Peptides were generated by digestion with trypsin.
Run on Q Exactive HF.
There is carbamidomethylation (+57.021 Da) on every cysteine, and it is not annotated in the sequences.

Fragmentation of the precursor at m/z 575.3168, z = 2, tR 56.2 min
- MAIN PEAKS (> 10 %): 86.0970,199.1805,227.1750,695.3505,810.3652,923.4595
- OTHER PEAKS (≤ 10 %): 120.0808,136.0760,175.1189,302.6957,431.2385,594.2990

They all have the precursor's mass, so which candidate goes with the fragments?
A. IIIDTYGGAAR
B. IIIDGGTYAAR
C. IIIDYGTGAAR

Option A. Ion types: b and y; matched: 7 for A, 5 for B and 5 for C.

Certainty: firm
Assigned peaks:
  86.0970 immonium L/I
  136.0760 immonium Y
  175.1189 y1
  199.1805 a2
  227.1750 b2
  431.2385 y5
  594.2990 y6
  695.3505 y7
  810.3652 y8
  923.4595 y9